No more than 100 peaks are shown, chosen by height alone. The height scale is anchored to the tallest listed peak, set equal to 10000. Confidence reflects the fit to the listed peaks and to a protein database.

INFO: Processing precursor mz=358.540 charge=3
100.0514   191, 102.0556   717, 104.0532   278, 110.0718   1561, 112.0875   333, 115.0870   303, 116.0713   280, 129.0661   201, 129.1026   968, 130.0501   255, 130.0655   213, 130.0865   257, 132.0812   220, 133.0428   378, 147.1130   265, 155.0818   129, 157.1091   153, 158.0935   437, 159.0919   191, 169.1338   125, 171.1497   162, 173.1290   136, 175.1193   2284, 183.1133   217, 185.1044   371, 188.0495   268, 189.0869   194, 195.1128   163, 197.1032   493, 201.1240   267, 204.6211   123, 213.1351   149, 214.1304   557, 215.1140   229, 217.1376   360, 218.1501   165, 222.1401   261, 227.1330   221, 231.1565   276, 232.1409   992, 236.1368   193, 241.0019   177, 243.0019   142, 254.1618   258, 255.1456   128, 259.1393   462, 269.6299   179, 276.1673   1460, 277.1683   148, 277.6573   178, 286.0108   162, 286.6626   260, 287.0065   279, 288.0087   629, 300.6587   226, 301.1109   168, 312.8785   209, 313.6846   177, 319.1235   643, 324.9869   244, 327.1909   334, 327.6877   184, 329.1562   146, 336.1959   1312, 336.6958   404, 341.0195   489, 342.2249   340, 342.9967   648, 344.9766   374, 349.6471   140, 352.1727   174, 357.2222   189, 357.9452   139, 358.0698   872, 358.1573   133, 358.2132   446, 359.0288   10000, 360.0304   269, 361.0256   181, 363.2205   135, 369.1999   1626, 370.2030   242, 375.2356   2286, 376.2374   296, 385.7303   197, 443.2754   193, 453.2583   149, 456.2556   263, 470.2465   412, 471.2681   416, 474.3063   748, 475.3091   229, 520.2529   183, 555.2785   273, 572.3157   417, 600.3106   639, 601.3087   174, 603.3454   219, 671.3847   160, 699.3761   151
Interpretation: GRKEEVVTR, probability 99%
Mods: none | Calculated mass: 1072.5989 Da | Bonds covered: 7 of 8 | Neutral mass: 1072.598 Da
Assigned peaks: 375.2356 [y3] | 175.1193 [y1] | 276.1673 [y2] | 474.3063 [y4] | 102.0556 [immonium E] | 600.3106 [b5] | 214.1304 [b2] | 197.1032 [b2-NH3] | 259.1393 [y2-NH3] | 158.0935 [y1-NH3] | 572.3157 [a5] | 471.2681 [b4] | 342.2249 [b3] | 112.0875 [immonium R-NH3] | 376.2374 [y3 iso1] | 475.3091 [y4 iso1] | 300.6587 [b5^2] | 227.1330 [b4-H2O^2] | 603.3454 [y5] | 236.1368 [b4^2] | 443.2754 [a4] | 357.2222 [y3-H2O] | 601.3087 [b5 iso1] | 671.3847 [a6] | 157.1091 [y1-H2O] | 699.3761 [b6] | 453.2583 [b4-H2O] | 277.1683 [y2 iso1]

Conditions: The material is from Arabidopsis thaliana. The protein sample was treated with trypsin for digestion. Acquired on Q Exactive Plus with HCD.